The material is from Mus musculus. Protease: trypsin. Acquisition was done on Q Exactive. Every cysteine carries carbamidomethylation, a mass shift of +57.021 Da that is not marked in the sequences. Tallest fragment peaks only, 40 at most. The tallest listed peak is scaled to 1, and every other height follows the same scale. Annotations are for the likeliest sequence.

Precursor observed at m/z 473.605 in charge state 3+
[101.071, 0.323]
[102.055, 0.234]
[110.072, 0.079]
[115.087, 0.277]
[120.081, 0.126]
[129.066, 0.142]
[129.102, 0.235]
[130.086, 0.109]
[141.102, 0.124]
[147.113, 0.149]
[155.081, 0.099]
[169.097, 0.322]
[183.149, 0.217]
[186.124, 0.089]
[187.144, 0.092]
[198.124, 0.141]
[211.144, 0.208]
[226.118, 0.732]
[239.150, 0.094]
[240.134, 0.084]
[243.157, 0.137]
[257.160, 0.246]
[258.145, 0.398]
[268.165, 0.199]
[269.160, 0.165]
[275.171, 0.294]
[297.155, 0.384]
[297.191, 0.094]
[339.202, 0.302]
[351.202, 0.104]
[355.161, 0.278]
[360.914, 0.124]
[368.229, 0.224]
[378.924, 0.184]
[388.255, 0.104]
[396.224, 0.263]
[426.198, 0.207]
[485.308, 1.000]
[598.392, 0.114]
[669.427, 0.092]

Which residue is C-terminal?
Lysine, written K.

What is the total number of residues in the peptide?
A total of 14 residues.

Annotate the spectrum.
147.11 is y1 +K, 275.17 is y2 +Q, 388.26 is y3 +L, 485.31 is y4 +P, 243.16 is y4²⁺, 598.39 is y5 +I, 669.43 is y6 +A, 129.07 is b2 +AG, 226.12 is b3 +P, 297.16 is b4 +A, 396.22 is b5 +V, 129.10 is y1-H2O, 130.09 is y1-NH3, 257.16 is y2-H2O, 258.15 is y2-NH3, 101.07 is a2, 198.12 is a3, 269.16 is a4, 368.23 is a5, 141.10 is internal PA-CO, 155.08 is internal GP, 169.10 is internal PA, 183.15 is internal IP-CO, 211.14 is internal IP, 268.17 is internal PAV, 339.20 is internal PLQ, 355.16 is internal PQE, 426.20 is internal PQEA, 102.06 is imm. E

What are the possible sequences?
1) AGPAVPQEAIPLQK: 99%

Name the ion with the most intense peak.
mz=485.308; ion=y4; description=the last 4 residues (PLQK), charge 1+